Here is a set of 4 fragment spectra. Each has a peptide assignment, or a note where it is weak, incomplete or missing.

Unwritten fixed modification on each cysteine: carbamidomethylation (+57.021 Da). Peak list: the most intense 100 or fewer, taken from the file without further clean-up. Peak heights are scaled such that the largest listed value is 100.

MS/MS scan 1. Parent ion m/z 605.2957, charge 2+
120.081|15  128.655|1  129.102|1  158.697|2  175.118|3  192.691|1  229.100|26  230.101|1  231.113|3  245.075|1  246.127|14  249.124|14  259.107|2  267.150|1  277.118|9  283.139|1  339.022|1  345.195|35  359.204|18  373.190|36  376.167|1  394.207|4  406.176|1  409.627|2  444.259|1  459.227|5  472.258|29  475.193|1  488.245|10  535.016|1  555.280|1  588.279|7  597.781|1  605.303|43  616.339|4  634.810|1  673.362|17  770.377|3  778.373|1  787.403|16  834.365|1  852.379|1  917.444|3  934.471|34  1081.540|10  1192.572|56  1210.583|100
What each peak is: -
Candidate peptides: no confident match

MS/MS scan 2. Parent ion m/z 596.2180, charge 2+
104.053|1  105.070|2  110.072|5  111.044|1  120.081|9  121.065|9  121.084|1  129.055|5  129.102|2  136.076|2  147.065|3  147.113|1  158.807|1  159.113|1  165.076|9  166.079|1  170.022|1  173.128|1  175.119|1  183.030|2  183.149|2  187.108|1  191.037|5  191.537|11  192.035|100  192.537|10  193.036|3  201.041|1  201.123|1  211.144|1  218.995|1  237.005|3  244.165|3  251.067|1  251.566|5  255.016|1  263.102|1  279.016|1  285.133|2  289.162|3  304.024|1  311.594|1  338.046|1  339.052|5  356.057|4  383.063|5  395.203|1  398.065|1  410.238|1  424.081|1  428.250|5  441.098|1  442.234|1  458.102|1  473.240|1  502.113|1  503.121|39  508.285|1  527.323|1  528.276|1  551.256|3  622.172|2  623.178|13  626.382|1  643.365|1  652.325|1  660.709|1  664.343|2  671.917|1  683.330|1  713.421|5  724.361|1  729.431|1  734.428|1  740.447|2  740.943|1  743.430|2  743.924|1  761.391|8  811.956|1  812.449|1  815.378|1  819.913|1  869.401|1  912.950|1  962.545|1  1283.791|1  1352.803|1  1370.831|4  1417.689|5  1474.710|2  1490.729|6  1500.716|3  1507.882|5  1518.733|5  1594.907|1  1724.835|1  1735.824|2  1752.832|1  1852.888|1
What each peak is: -
Candidate peptides: unassigned

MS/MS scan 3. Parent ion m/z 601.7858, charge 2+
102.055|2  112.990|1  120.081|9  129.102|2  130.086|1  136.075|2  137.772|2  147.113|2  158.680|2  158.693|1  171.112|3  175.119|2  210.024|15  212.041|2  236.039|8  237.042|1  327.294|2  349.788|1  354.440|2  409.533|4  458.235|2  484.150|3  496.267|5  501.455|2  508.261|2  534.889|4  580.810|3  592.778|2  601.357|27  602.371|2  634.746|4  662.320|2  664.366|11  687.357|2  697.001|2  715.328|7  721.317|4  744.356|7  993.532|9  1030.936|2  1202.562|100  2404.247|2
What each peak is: -
Candidate peptides: not identified

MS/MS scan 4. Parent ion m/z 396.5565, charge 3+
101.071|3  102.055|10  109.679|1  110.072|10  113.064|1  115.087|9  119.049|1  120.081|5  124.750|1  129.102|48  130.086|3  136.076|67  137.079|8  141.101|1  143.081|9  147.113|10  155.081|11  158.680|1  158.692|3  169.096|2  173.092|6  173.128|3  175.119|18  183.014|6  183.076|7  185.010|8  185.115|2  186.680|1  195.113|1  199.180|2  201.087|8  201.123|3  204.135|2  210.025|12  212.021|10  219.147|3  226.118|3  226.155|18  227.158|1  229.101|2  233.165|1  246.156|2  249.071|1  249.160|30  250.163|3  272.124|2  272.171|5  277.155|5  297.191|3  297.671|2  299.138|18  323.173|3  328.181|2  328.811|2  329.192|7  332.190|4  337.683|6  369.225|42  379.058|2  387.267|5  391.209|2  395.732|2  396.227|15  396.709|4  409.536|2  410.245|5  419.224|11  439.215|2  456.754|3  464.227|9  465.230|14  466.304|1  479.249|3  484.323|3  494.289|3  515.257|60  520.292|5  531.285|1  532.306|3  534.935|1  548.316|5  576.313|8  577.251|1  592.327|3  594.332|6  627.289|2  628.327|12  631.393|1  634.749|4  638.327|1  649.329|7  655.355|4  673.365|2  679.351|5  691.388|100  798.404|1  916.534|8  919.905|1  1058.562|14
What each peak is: -
Candidate peptides: not identified

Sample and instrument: Taxon: Homo sapiens. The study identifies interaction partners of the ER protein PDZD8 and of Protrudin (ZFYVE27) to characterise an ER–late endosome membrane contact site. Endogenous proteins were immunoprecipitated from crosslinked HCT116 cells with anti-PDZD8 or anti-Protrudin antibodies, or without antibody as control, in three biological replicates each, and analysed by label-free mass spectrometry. Experimental condition: strain: HCT116; material: cells; treatment: DSP crosslinking; extract: immunoprecipitation, on-bead tryptic digest. The sample was digested using trypsin. Data acquired on Q Exactive Plus. Peaks come from MaxQuant's processed lists, in which most multiply charged fragments are given as 1+.